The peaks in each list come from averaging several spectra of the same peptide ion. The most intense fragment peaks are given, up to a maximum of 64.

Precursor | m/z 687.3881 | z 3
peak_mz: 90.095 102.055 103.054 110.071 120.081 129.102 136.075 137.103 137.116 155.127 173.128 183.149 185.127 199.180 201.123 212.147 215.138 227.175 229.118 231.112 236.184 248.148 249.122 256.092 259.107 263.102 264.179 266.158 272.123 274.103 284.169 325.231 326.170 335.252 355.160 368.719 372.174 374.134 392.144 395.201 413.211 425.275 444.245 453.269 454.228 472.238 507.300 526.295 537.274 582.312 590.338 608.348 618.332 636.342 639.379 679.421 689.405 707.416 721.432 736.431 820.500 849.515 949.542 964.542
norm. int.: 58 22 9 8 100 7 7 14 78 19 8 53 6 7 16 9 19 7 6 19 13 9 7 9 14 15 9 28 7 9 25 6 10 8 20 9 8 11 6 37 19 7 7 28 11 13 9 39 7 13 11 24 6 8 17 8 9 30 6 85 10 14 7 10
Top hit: VK[Label:13C(6)15N(2)]VGDTVIEFDLPLLEEK[Label:13C(6)15N(2)], probability 99%
Intensity explained: 70%
Taxon: Escherichia coli
Order not shown by the fragments: V1-K2, G4-D5
Explained peaks: immonium E = 102.055, immonium F = 120.081, y1-H2O = 137.116, y1 = 155.127, TV-CO internal = 173.128, LL-CO internal = 199.180, TV internal = 201.123, LL internal = 227.175, DL internal = 229.118, b2 = 236.184, GDT-H2O internal = 256.092, FD internal = 263.102, y2-H2O = 266.158, VGD internal = 272.123, GDT internal = 274.103, y2 = 284.169, DLP internal = 326.170, b3 = 335.252, y6^2 = 368.719, LEE internal = 372.174, EFD-H2O internal = 374.134, EFD internal = 392.144, y3-H2O = 395.201, y3 = 413.211, PLLE internal = 453.269, b5 = 507.300, y4 = 526.295, PLLEE internal = 582.312, b6-H2O = 590.338, b6 = 608.348, y5 = 639.379, a7 = 679.421, b7-H2O = 689.405, b7 = 707.416, y6 = 736.431, b8 = 820.500, y7 = 849.515, b9 = 949.542, y8 = 964.542

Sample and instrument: The sample was prepared from Escherichia coli. Fragmentation was done with HCD.